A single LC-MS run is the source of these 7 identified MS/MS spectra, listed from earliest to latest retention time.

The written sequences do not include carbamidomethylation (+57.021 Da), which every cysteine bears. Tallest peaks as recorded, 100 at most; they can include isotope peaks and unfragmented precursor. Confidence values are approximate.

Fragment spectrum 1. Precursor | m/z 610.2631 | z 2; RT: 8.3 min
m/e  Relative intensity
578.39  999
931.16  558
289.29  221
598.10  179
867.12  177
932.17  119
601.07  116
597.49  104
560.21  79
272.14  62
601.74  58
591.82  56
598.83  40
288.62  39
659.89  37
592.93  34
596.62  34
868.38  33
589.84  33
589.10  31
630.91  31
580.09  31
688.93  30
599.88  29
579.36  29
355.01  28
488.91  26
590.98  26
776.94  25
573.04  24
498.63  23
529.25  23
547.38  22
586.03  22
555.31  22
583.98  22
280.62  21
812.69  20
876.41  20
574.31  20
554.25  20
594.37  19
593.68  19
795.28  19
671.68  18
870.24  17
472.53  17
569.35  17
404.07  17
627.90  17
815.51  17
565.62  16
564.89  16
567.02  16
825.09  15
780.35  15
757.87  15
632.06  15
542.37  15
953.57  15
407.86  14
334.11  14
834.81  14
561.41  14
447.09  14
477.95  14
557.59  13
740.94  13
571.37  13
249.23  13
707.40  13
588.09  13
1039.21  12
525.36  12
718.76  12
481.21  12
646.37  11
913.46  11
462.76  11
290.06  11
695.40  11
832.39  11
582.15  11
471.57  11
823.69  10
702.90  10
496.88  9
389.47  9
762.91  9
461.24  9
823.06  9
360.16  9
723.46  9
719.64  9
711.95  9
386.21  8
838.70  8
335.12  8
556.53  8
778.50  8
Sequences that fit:
#1 YYAM[+15.9949]DRDNR (probable, 90%)
Molecular formula: C50H74N16O18S
Monoisotopic mass: 1218.5088 Da
Protein's organism: Trichococcus patagoniensis
Fragment assignments: 289.29 (y(2)), 560.21 (y(4)), 280.62 (y(4)++), 931.16 (b(7)), 601.07 (p-H2O++), 932.17 (b(7) isotope)

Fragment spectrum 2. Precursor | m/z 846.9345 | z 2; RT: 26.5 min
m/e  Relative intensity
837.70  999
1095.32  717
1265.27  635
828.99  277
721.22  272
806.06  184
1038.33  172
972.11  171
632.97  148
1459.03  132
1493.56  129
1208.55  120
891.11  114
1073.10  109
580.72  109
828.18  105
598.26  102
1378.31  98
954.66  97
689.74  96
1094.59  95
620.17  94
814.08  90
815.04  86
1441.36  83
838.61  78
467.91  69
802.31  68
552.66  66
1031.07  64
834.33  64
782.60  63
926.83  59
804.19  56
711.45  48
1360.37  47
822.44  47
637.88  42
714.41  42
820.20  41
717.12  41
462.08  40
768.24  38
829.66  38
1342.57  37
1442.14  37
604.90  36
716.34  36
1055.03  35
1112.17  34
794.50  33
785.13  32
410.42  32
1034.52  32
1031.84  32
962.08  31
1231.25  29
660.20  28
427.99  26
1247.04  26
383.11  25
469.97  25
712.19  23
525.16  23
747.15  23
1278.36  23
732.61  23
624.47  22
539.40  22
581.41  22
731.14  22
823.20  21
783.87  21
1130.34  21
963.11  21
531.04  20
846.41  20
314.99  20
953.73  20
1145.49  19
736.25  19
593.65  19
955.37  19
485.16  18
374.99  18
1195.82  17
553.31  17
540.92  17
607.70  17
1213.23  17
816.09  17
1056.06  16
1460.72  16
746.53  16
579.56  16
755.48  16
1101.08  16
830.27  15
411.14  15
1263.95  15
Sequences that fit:
#1 QADIGIGM[+15.9949]GITGTEVSK (confident, 99%)
Molecular formula: C70H121N19O27S
Monoisotopic mass: 1691.8400 Da
Protein's organism: Trichococcus patagoniensis
Fragment assignments: 462.08 (y(4)), 620.17 (y(6)), 721.22 (y(7)), 834.33 (y(8)), 891.11 (y(9)), 1038.33 (y(10)), 1095.32 (y(11)), 1208.55 (y(12)), 1265.27 (y(13)), 632.97 (y(13)++), 1378.31 (y(14)), 689.74 (y(14)++), 1493.56 (y(15)), 747.15 (y(15)++), 427.99 (b(4)), 598.26 (b(6)), 802.31 (b(8)), 972.11 (b(10)), 1073.10 (b(11)), 1130.34 (b(12)), 1231.25 (b(13)), 1360.37 (b(14)), 467.91 (b(5)-NH3), 785.13 (b(8)-NH3), 1342.57 (b(14)-H2O), 1441.36 (b(15)-H2O), 837.70 (p-H2O++)

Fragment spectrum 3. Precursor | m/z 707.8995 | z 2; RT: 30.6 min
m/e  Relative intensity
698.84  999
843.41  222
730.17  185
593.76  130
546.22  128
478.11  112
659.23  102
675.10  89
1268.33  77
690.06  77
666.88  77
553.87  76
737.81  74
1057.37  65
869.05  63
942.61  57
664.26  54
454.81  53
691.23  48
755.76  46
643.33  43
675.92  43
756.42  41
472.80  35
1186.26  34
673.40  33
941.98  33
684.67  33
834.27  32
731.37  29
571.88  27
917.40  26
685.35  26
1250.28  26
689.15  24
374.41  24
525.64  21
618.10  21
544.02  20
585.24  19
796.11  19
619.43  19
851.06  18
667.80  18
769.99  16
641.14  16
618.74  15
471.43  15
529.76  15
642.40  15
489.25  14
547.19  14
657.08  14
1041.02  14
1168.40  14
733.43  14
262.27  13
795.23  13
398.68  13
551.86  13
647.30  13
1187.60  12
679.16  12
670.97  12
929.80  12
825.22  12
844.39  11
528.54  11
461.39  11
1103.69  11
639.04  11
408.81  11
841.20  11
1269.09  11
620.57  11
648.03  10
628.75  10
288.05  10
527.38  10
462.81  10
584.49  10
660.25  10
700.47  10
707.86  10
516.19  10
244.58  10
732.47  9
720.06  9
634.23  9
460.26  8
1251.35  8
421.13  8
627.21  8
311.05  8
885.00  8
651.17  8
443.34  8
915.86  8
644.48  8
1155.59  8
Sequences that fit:
#1 EVEDVLAIGDKVK (confident, 99%)
Molecular formula: C62H107N15O22
Monoisotopic mass: 1413.7715 Da
Protein's organism: Trichococcus patagoniensis
Fragment assignments: 546.22 (y(5)), 659.23 (y(6)), 730.17 (y(7)), 843.41 (y(8)), 1057.37 (y(10)), 1186.26 (y(11)), 593.76 (y(11)++), 643.33 (y(12)++), 472.80 (b(4)), 571.88 (b(5)), 685.35 (b(6)), 869.05 (b(8)), 454.81 (b(4)-H2O), 553.87 (b(5)-H2O), 698.84 (p-H2O++), 547.19 (y(5) isotope), 660.25 (y(6) isotope), 731.37 (y(7) isotope), 844.39 (y(8) isotope)

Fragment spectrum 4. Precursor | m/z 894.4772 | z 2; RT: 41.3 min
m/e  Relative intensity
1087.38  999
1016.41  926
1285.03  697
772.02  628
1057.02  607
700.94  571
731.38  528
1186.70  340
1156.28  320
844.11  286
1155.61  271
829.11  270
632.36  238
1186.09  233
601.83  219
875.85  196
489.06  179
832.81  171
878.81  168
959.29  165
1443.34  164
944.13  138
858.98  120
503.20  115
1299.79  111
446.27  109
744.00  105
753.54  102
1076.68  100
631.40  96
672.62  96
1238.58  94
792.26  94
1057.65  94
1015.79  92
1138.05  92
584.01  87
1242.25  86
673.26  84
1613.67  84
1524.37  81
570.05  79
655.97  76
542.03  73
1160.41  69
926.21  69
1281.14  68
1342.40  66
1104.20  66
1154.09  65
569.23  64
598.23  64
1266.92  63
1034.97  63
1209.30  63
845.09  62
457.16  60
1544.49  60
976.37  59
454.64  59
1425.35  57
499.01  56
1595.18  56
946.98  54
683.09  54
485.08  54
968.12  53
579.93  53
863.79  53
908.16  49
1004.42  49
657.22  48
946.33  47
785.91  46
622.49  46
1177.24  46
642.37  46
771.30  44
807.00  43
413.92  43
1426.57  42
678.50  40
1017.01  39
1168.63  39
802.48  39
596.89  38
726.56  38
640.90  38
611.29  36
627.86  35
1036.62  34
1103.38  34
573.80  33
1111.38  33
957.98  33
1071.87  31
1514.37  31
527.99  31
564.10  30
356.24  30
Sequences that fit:
#1 LMDELVAGDIVEGTVAR (probable, 90%)
Molecular formula: C76H130N20O27S
Monoisotopic mass: 1786.9135 Da
Protein's organism: Trichococcus patagoniensis
Fragment assignments: 446.27 (y(4)), 503.20 (y(5)), 632.36 (y(6)), 731.38 (y(7)), 844.11 (y(8)), 959.29 (y(9)), 1016.41 (y(10)), 1087.38 (y(11)), 1186.70 (y(12)), 489.06 (b(4)), 601.83 (b(5)), 700.94 (b(6)), 829.11 (b(8)), 944.13 (b(9)), 1156.28 (b(11)), 1342.40 (b(13)), 1443.34 (b(14)), 1613.67 (b(16)), 485.08 (y(5)-H2O), 584.01 (b(5)-H2O), 683.09 (b(6)-H2O), 926.21 (b(9)-H2O), 1425.35 (b(14)-H2O), 673.26 (a(6)), 772.02 (b(7) or y(15)++), 845.09 (y(8) isotope)

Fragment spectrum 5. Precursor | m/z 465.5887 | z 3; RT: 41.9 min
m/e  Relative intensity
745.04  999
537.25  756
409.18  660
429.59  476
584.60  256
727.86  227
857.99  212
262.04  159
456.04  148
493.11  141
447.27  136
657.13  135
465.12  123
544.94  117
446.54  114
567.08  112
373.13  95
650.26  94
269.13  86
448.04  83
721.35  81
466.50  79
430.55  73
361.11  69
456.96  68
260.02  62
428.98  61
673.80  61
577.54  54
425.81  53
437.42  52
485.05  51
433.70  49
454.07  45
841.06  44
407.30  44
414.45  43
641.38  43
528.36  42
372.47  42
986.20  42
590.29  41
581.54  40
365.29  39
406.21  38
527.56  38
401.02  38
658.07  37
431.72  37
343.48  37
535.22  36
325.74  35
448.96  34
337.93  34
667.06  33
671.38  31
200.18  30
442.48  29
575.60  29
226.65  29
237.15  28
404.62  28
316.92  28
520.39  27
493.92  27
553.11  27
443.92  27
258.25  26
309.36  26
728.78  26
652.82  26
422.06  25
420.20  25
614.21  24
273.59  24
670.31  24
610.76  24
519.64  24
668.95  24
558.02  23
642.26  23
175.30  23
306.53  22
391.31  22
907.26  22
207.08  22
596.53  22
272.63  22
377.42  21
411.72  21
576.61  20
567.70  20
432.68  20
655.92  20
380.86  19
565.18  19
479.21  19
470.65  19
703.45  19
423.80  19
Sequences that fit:
#1 ILNGFEALQFSR (confident, 99%)
Molecular formula: C64H99N17O18
Monoisotopic mass: 1393.7354 Da
Protein's organism: Trichococcus patagoniensis
Fragment assignments: 262.04 (y(2)), 409.18 (y(3)), 537.25 (y(4)), 269.13 (y(4)++), 650.26 (y(5)), 721.35 (y(6)), 584.60 (y(10)++), 745.04 (b(7)), 373.13 (b(7)++), 429.59 (b(8)++), 567.08 (b(10)++)

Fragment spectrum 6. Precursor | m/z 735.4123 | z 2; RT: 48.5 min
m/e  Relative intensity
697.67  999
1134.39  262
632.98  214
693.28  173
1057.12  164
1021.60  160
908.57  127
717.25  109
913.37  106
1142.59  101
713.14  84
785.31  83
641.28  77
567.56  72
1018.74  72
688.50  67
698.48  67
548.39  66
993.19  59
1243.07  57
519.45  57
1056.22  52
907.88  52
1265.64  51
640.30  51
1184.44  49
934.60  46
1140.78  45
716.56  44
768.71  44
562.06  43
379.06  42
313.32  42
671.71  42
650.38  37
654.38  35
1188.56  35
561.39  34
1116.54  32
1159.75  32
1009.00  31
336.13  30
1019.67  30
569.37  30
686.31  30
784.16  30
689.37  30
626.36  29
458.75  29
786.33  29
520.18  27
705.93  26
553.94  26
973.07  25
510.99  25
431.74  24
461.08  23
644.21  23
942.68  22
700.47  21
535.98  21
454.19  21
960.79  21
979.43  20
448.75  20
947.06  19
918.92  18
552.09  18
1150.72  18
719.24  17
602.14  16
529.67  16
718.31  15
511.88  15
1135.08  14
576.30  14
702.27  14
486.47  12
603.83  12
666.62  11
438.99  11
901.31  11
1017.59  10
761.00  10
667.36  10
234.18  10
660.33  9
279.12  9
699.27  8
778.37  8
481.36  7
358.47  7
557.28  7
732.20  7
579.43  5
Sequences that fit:
#1 RLLADPELLLMEG (confident, 99%)
Molecular formula: C65H112N16O20S
Monoisotopic mass: 1468.7960 Da
Protein's organism: Trichococcus patagoniensis
Fragment assignments: 336.13 (y(3)), 454.19 (b(4)), 569.37 (b(5)), 908.57 (b(8)), 1021.60 (b(9)), 1134.39 (b(10)), 1265.64 (b(11)), 697.67 (b(12)++), 1116.54 (b(10)-H2O)

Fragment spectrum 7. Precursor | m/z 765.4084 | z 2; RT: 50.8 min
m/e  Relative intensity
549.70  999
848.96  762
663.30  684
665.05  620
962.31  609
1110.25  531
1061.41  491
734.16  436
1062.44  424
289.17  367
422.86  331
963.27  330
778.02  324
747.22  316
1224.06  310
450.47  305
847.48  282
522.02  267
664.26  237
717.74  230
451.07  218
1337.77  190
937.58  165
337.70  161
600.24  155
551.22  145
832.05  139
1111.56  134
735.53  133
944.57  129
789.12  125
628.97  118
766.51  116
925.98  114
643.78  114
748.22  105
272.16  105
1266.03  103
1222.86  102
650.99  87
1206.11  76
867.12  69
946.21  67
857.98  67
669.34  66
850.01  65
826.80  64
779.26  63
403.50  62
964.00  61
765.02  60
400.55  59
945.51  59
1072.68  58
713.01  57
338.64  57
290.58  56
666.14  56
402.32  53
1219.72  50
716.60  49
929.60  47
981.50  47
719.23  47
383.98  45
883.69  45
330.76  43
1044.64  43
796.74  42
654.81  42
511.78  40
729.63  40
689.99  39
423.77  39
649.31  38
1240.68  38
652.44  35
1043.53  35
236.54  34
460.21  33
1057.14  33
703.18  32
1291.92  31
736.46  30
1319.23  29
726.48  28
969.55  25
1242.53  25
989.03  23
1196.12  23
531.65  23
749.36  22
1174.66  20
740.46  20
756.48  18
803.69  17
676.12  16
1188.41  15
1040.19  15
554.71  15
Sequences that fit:
#1 EPEIVDLANFLNR (confident, 99%)
Molecular formula: C68H108N18O22
Monoisotopic mass: 1528.7886 Da
Protein's organism: Trichococcus patagoniensis
Fragment assignments: 289.17 (y(2)), 402.32 (y(3)), 663.30 (y(5)), 734.16 (y(6)), 847.48 (y(7)), 962.31 (y(8)), 1061.41 (y(9)), 1174.66 (y(10)), 652.44 (y(11)++), 981.50 (b(9)), 272.16 (y(2)-NH3), 944.57 (y(8)-H2O), 1043.53 (y(9)-H2O), 451.07 (b(4)-H2O), 551.22 (b(5)-NH3), 1111.56 (b(10)-NH3), 1337.77 (b(12)-H2O), 664.26 (y(5) isotope), 963.27 (y(8) isotope)

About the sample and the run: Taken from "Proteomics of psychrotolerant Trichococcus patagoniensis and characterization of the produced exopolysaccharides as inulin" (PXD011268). Species: Trichococcus patagoniensis. Experimental condition: strain: DSM 18806T; material: cells; treatment: growth at 0 °C; extract: French press lysate, in-gel tryptic digest; fraction: gel slice b. Digestion of the proteins employed trypsin. Instrument used: LTQ Orbitrap. Fragmentation used: CID. Fragments were measured at unit resolution, so match them within 0.5 m/z.